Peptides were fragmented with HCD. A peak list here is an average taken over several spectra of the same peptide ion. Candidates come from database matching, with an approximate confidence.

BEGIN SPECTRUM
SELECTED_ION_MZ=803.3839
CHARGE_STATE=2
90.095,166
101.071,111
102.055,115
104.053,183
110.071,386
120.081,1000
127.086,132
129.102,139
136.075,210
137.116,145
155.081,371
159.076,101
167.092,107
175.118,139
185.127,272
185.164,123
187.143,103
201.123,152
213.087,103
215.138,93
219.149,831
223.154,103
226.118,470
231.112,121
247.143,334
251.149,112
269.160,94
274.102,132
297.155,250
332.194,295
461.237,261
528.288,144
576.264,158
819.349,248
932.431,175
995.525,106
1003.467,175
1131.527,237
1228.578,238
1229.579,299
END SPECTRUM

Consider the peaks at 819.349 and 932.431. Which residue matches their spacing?
A gap of 113.082 fits leucine or isoleucine (L/I), residue mass 113.084.

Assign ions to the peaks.
120.081  imm. F
219.149  a2
226.118  PGA internal
155.081  PG internal
247.143  b2
1229.579  y11 M+1
332.194  y2
185.127  y1
461.237  y3
297.155  PGAA internal
819.349  y6
1228.578  y11
1131.527  y10
104.053  imm. M
932.431  y7
1003.467  y8
576.264  y4
127.086  PG-CO internal
231.112  VM internal
102.055  imm. E

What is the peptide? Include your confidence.
1. FVMPGAALNEDEFR(+10.01) (confident, 99%)

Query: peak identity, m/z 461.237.
m/z 461.237: y3, the last 3 residues (EFR), charge 1+.

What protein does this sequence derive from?
ATP-dependent 6-phosphofructokinase isozyme 2 (pfkB, P06999), residues 106 to 119.

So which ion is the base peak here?
The signal at m/z 120.081 corresponds to imm. F, namely the immonium ion of phenylalanine.